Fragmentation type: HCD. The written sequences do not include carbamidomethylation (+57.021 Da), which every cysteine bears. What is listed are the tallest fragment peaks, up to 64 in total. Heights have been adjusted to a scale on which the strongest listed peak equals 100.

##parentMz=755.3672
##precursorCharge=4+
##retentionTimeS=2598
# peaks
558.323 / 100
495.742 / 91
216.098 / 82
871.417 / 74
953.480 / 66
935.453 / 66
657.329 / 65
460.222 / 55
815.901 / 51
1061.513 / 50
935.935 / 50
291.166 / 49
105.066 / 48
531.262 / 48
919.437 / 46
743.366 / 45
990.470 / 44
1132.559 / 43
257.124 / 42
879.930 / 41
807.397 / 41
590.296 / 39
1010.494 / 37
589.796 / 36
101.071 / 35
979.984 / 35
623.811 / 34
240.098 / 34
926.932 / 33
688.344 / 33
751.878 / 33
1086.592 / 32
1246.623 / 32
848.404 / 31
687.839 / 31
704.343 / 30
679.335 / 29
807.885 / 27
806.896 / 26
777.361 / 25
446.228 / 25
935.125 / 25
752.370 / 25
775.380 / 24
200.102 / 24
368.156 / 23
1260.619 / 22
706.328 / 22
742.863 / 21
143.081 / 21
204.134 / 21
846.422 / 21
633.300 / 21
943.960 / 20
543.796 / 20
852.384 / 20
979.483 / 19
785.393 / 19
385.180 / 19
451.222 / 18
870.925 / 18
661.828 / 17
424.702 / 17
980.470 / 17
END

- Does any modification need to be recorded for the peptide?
  No.

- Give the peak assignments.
  y2+ (204.134), y3+ (291.166), y6+ (558.323), y13+ (1086.592), y13++ (543.796), y14+ (1246.623), y14++ (623.811), y15++ (687.839), y16++ (751.878), y17++ (815.901), y18++ (879.930), y19++ (943.960), y20++ (979.483), y29+++ (935.125), b2+ (216.098), b6+ (706.328), b7+ (777.361), b8+ (848.404), b8++ (424.702), b9+ (919.437), b9++ (460.222), b10+ (990.470), b10++ (495.742), b11+ (1061.513), b11++ (531.262), b12+ (1132.559), b13+ (1260.619), y15-NH3++ (679.335), y16-H2O++ (742.863), y16-NH3++ (743.366), y17-H2O++ (806.896), y17-NH3++ (807.397), y18-H2O++ (870.925), y18-NH3++ (871.417), y19-NH3++ (935.453), b9-H2O++ (451.222), int. AA (143.081), int. QA (200.102), int. QQ (257.124), int. QQQ (385.180), imm(Q) (101.071), y15++ 13C (688.344), y20++ 13C (979.984)

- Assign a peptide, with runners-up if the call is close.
  SQPQHQAAAAAAQQQQQCGGGGATKPAVSGK - 0.99

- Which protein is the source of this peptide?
  Pre-mRNA-splicing factor 38B (PRPF38B, Q5VTL8), residues 12 to 42.